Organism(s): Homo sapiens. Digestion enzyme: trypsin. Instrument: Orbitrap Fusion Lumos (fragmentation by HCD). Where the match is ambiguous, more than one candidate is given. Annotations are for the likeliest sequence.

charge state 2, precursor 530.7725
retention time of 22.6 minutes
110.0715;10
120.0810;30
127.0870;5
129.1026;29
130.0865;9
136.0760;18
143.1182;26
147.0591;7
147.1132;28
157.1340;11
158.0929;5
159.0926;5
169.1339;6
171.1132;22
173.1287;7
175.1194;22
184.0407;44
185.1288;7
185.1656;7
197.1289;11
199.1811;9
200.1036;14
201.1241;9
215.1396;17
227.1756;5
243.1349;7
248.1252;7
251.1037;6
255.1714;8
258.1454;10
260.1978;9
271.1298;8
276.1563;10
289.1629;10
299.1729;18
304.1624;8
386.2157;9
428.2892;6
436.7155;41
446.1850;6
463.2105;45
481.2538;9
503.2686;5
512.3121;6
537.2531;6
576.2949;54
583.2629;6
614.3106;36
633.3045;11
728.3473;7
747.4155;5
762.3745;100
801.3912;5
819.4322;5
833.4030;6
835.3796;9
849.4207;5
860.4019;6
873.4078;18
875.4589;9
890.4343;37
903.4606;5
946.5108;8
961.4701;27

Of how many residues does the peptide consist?
Peptide length = 8 residues.

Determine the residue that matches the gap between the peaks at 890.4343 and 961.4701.
The gap equals 71.0358 and corresponds to alanine (A), which has a residue mass of 71.0371.

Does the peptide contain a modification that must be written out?
Yes, it is modified: propionamide on C6.

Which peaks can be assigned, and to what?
[(762.3745, "y5"), (576.2949, "y4"), (463.2105, "y3"), (890.4343, "y6"), (961.4701, "y7"), (143.1182, "a2"), (171.1132, "b2"), (175.1194, "y1"), (299.1729, "b3"), (873.4078, "y6-NH3"), (200.1036, "internal AQ"), (289.1629, "y2"), (446.1850, "y3-NH3"), (159.0926, "imm(W)"), (158.0929, "y1-NH3")]

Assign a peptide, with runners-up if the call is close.
1) VAQWLC(pam)NR (probable)